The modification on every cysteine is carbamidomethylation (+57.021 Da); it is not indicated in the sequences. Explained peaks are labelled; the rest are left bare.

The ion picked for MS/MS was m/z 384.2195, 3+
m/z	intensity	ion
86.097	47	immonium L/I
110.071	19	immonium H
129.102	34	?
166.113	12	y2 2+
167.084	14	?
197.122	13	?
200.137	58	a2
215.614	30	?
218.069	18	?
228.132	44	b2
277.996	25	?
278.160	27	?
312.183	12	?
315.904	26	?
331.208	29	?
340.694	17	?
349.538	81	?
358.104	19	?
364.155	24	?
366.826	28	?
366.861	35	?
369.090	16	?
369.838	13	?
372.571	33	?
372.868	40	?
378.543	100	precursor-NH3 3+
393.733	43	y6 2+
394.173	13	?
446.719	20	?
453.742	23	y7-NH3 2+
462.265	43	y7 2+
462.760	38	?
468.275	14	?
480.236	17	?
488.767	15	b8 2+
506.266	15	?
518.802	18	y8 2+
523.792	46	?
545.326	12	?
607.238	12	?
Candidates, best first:
* NLHLNLDRR | probable, 95%
Formula: C48H83N19O14
Theoretical neutral mass: 1149.6367 Da
Backbone bonds with an ion: 5 of 8
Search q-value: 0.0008
Measured neutral mass: 1149.637 Da
Stretches of unproven order: L4-D7

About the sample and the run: The sample originates from Morus alba. Conditions of this sample: material: suspension culture cells; extract: total protein, phenol extraction, tryptic digest; time: 24 h. Proteolytic enzyme: trypsin. Mass spectrometer 6550 iFunnel Q-TOF LC/MS, fragmentation CID.